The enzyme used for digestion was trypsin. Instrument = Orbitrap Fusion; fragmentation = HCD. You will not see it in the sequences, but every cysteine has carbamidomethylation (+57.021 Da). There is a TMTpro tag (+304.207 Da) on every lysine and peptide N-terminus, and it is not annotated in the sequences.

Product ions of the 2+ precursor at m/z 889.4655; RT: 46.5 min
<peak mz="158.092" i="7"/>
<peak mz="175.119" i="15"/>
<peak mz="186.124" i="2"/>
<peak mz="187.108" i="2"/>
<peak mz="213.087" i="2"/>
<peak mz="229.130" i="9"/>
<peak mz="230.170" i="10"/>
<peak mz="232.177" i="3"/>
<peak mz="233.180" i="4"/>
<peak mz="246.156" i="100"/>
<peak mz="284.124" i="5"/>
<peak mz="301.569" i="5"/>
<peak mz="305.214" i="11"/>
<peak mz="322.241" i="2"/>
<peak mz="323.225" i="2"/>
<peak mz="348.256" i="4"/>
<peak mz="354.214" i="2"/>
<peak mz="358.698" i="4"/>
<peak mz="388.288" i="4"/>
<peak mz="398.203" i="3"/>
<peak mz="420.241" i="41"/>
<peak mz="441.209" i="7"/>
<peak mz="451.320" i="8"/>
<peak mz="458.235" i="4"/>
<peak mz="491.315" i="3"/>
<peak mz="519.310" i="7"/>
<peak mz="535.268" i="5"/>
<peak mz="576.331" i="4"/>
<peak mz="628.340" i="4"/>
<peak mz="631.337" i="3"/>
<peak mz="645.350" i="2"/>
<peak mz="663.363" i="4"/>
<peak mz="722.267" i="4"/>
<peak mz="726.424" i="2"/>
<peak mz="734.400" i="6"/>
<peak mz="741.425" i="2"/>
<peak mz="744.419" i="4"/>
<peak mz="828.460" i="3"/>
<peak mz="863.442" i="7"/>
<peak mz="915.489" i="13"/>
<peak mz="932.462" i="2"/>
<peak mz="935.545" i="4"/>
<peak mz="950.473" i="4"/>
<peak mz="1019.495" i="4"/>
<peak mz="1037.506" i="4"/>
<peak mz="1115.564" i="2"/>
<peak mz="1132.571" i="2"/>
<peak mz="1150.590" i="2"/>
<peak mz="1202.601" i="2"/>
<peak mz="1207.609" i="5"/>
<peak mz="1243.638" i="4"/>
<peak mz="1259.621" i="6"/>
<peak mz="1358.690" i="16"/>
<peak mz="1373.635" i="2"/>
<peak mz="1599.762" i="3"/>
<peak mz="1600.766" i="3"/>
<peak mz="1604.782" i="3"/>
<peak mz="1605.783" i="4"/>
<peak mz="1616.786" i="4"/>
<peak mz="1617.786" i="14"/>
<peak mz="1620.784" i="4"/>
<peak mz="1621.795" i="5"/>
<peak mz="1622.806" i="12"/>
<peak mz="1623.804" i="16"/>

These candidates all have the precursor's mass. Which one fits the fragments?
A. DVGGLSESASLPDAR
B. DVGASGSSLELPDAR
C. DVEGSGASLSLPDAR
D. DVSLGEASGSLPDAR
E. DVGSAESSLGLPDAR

E, that is, DVGSAESSLGLPDAR. Number of matched b and y ions: 10 for A, 11 for B, 8 for C, 8 for D and 21 for E.

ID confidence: 99%
Peak annotations: 158.09 -> y1-NH3 | 175.12 -> y1 | 213.09 -> internal PD | 229.13 -> y2-NH3 | 246.16 -> y2 | 284.12 -> internal PDA | 305.21 -> cleaved tag | 420.24 -> b1 | 441.21 -> y4-NH3 | 458.24 -> y4 | 491.32 -> a2 | 519.31 -> b2 | 576.33 -> b3 | 628.34 -> y6 | 645.35 -> b4-H2O | 663.36 -> b4 | 734.40 -> b5 | 741.43 -> y7 | 828.46 -> y8 | 863.44 -> b6 | 915.49 -> y9 | 932.46 -> b7-H2O | 950.47 -> b7 | 1019.50 -> b8-H2O | 1037.51 -> b8 | 1115.56 -> y11 | 1132.57 -> b9-H2O | 1150.59 -> b9 | 1202.60 -> y12 | 1207.61 -> b10 | 1259.62 -> y13 | 1358.69 -> y14